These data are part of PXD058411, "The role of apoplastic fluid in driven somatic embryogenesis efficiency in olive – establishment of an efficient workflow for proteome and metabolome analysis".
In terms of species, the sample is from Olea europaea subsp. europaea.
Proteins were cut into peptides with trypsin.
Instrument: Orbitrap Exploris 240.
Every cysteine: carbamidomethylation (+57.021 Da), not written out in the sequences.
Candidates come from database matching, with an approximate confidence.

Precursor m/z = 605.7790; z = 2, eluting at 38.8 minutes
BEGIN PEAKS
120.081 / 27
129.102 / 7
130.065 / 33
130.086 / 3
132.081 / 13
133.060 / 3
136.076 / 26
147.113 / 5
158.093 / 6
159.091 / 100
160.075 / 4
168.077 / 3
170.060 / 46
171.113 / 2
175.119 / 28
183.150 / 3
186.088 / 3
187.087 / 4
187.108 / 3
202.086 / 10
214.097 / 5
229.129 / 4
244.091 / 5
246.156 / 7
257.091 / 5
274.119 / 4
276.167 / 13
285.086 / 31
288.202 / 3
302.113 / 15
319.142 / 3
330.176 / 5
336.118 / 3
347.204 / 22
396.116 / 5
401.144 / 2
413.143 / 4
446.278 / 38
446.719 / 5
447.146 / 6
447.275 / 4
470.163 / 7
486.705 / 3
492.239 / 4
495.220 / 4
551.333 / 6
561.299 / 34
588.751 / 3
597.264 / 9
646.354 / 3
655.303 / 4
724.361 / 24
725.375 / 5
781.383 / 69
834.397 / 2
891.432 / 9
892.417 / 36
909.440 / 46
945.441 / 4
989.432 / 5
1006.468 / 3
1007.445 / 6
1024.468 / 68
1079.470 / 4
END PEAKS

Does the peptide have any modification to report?
Negative.

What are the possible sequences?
{"WDQGYDVTAR": 0.99}

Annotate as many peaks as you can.
175.119: y1, 246.156: y2, 347.204: y3, 561.299: y5, 724.361: y6, 781.383: y7, 909.440: y8, 1024.468: y9, 302.113: b2, 158.093: y1-NH3, 229.129: y2-NH3, 330.176: y3-NH3, 891.432: y8-H2O, 892.417: y8-NH3, 1007.445: y9-NH3, 413.143: b3-NH3, 470.163: b4-NH3, 274.119: a2, 597.264: parent-NH3 2+, 186.088: internal QG, 244.091: internal DQ, 336.118: internal GYD, 136.076: immonium Y, 159.091: immonium W

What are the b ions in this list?
b2.

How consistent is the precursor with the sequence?
The error is +1.6 ppm, given a calculated m/z of 605.7780.